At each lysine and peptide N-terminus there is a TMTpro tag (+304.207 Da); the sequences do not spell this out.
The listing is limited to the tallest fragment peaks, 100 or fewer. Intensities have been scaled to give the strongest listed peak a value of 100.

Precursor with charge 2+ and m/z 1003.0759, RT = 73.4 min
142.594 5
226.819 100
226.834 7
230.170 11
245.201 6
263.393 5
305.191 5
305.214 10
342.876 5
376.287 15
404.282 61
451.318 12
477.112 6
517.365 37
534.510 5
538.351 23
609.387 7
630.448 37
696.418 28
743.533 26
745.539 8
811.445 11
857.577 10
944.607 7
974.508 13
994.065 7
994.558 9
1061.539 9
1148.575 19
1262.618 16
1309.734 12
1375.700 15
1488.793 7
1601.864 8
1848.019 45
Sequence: VILLNSSYDSASK
Chance of being right: 0.99
Explained intensity: 66%
Cleavages seen: 12 of 12
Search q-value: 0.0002
Protein: Uncharacterized protein (Bd3518, Q6MHM3)
Residues: 80-92
Taxon: Bdellovibrio bacteriovorus
Neutral mass: 2004.137 Da
Peak annotations: 451.318 (y1), 538.351 (y2), 609.387 (y3), 696.418 (y4), 811.445 (y5), 974.508 (y6), 1061.539 (y7), 1148.575 (y8), 1262.618 (y9), 1375.700 (y10), 1488.793 (y11), 1601.864 (y12), 404.282 (b1), 517.365 (b2), 630.448 (b3), 743.533 (b4), 857.577 (b5), 944.607 (b6), 1309.734 (b9), 376.287 (a1), 994.065 (precursor-H2O^2+), 994.558 (precursor-NH3^2+), 305.214 (intact tag)

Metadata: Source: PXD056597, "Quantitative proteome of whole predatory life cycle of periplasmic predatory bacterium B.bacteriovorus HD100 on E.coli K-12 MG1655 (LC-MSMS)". Sample origin: Bdellovibrio bacteriovorus HD100. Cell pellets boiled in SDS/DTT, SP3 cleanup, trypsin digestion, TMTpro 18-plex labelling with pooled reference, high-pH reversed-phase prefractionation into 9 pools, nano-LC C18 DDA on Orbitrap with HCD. Experimental condition: strain: HD100 and K-12 MG1655; material: cell pellet; genotype: wild type; medium: Ca/HEPES buffer. For digestion, trypsin was used. Instrument of acquisition: Orbitrap Fusion Lumos.